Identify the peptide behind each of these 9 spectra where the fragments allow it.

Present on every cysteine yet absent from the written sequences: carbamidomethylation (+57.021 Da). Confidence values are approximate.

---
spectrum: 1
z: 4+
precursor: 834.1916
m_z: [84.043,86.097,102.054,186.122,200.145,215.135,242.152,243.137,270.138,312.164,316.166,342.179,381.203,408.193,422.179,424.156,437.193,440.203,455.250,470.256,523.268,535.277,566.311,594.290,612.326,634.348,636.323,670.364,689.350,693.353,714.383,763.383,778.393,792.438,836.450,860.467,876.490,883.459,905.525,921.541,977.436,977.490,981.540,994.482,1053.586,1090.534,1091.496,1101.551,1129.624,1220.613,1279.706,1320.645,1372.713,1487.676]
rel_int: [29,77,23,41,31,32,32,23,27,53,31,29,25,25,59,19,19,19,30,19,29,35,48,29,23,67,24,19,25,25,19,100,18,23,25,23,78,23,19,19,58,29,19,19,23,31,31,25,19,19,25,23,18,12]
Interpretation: NVQNINLFVVDEVHLIGGENGPVLEVICSR
Conf.: uncertain
Peak assignments: L/I immonium = 86.097 | E immonium = 102.054 | a2 = 186.122 | b3 = 342.179 | y3 = 422.179 | y4 = 535.277 | y5 = 634.348 | y19 3+ = 693.353 | y6 = 763.383 | b18 2+ = 981.540 | y10 = 1129.624 | b23-H2O 2+ = 1220.613 | y12 = 1372.713

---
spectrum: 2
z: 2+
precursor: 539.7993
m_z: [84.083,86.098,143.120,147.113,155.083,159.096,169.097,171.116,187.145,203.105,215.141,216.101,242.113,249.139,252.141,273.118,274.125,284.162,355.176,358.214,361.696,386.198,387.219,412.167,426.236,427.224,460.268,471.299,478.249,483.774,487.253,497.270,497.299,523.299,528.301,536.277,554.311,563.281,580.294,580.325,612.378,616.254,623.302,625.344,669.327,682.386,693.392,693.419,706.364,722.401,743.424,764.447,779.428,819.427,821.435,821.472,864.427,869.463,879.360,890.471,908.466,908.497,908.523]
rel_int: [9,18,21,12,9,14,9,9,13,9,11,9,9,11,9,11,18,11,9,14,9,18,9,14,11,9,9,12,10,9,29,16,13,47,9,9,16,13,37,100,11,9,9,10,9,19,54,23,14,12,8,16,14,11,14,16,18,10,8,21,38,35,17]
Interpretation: GISGAIGPPGPR
Conf.: secure
Share of listed intensity explained: 35%
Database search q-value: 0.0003
Peak assignments: L/I immonium = 86.098 | a2 = 143.120 | b2 = 171.116 | internal SGA = 216.101 | b5 = 386.198 | y5 = 523.299 | y6 = 580.325 | y7 = 693.392 | y8 = 764.447 | y9 = 821.472 | y10-H2O = 890.471 | y10 = 908.497

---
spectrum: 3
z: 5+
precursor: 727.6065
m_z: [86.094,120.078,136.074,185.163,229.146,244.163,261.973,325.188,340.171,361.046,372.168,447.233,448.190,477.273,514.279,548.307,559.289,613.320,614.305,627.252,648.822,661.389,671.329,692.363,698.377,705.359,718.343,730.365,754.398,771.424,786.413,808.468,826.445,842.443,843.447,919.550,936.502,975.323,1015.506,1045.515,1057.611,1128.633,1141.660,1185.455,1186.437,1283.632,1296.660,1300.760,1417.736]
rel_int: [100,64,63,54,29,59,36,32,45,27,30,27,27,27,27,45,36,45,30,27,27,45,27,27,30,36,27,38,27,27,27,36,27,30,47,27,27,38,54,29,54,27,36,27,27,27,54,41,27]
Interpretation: AGLTLKPQTFPLTVTDRPVMDVAFVQFLASVSGK
Conf.: uncertain
Peak assignments: L/I immonium = 86.094 | b4-H2O = 325.188 | y5 = 477.273 | y6 = 548.307 | y7 = 661.389 | y8 = 808.468 | y9 = 936.502 | b10 = 1057.611

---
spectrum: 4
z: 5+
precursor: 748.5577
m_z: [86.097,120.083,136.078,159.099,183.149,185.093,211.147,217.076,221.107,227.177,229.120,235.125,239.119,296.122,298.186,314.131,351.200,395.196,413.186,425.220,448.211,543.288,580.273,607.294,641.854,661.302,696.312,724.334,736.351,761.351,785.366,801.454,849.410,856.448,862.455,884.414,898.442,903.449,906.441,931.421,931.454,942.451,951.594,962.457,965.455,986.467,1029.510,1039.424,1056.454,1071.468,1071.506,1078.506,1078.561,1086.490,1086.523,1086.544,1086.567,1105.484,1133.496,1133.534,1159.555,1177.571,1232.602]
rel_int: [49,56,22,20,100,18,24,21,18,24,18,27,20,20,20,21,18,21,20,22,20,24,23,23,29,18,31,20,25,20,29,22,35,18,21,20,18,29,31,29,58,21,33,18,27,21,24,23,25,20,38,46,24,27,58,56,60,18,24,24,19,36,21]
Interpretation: no confident match

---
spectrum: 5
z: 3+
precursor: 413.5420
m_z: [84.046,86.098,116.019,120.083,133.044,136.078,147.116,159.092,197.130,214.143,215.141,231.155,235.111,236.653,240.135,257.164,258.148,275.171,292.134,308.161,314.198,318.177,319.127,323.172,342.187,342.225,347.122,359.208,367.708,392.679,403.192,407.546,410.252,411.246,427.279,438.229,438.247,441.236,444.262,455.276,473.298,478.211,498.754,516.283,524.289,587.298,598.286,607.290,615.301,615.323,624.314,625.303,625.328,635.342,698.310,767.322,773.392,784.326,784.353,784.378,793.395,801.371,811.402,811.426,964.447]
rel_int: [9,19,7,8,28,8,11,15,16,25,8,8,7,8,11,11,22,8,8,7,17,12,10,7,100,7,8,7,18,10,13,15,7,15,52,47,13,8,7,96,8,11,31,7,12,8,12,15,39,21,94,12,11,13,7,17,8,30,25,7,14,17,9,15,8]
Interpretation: RGQICWYQK
Conf.: favoured
Peak assignments: L/I immonium = 86.098 | C(cam) immonium = 133.044 | Y immonium = 136.078 | W immonium = 159.092 | y2-NH3 = 258.148 | y2 = 275.171 | b5 2+ = 308.161 | a3 = 314.198 | b3 = 342.187 | y5 2+ = 392.679 | a4 = 427.279 | y3 = 438.229 | b4-NH3 = 438.247 | b4 = 455.276 | internal WYQ = 478.211 | b5-NH3 = 598.286 | y4-NH3 = 607.290 | b5 = 615.301 | y4 = 624.314 | y5-NH3 = 767.322 | a6 = 773.392 | y5 = 784.353 | b6 = 801.371 | b7 = 964.447

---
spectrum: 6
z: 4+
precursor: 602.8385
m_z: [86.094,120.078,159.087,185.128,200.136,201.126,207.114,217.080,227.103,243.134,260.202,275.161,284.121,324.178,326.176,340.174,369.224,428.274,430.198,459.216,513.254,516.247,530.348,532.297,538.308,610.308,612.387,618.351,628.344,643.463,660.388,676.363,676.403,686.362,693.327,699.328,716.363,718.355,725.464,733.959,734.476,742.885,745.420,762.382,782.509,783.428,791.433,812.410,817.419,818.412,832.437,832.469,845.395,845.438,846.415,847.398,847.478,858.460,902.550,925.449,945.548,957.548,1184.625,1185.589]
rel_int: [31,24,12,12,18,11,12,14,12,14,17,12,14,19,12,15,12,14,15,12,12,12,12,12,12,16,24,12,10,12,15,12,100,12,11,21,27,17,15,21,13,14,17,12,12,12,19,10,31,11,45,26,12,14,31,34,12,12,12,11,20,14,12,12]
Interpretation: unidentified

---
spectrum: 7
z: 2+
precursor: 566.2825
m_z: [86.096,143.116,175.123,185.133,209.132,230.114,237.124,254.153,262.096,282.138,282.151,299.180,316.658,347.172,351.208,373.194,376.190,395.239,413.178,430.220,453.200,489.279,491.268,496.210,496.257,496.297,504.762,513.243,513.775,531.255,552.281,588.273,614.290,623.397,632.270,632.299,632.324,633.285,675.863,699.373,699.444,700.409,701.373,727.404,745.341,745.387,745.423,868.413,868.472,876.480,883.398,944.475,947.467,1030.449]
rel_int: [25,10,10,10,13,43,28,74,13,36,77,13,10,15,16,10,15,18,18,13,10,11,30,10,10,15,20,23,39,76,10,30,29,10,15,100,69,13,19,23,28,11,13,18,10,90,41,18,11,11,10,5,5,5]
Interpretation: no confident match

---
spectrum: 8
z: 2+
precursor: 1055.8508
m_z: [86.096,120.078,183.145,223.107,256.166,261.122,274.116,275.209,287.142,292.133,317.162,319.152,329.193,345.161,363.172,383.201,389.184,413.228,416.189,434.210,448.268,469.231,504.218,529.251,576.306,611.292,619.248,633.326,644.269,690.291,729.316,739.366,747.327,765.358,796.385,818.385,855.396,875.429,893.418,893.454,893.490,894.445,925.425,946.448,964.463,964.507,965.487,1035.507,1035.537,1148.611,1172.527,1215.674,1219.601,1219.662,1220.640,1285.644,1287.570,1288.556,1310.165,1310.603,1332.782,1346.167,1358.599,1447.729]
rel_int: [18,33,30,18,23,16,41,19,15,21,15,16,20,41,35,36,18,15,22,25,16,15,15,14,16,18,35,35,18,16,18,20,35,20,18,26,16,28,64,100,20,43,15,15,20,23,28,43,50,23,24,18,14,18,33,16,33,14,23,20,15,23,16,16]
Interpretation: unidentified

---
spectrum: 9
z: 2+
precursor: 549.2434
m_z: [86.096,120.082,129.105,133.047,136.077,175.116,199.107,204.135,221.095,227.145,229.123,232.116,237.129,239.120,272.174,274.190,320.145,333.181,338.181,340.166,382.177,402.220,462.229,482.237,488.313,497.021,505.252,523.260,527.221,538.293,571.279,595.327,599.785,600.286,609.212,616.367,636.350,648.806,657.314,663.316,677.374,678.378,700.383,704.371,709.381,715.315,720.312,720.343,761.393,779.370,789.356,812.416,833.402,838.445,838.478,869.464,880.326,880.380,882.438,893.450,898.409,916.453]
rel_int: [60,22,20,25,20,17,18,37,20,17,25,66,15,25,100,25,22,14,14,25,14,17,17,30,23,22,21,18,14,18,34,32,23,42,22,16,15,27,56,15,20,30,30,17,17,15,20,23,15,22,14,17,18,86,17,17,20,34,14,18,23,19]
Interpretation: no peptide assigned

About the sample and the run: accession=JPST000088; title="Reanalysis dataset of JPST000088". The sample was taken from Homo sapiens. Digestion of the proteins employed trypsin. Mass spectrometer used: TripleTOF 5600.